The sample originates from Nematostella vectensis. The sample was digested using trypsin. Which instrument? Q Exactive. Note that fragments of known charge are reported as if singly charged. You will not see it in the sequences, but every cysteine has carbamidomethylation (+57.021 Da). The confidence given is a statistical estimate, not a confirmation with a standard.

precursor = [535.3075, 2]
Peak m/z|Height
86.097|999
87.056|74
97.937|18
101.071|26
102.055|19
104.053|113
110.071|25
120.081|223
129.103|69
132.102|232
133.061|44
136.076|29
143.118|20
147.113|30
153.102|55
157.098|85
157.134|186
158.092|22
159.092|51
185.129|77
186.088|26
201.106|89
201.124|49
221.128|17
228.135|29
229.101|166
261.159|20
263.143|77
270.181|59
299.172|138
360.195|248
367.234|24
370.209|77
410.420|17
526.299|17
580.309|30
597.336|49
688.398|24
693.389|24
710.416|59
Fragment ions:
m/z 132.102: y1
m/z 263.143: y2
m/z 360.195: y3
m/z 185.129: b2
m/z 299.172: b3
m/z 370.209: b4
m/z 597.336: b6
m/z 710.416: b7
m/z 580.309: b6-NH3
m/z 693.389: b7-NH3
m/z 157.134: a2
m/z 526.299: p-H2O^2
m/z 158.092: internal NA-CO
m/z 186.088: internal NA
m/z 201.106: internal PM-CO
m/z 228.135: internal LN
m/z 229.101: internal PM
m/z 86.097: immonium L/I
m/z 87.056: immonium N
m/z 104.053: immonium M
Proposed sequence: ALNALNLPMI - near certain
Modifications: none; Formula: C48H84N12O13S; Theoretical neutral mass: 1068.6002 Da; Precursor mass error: +0.3 ppm; Share of listed intensity explained: 75%; Backbone bonds with an ion: 7 of 9; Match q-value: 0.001; Protein: 3-hydroxyisobutyryl-CoA hydrolase, mitochondrial (NEMVEDRAFT_v1g158887, A7RHZ5); Taxon: Nematostella vectensis; Order not shown by the fragments: A1-L2, L5-N6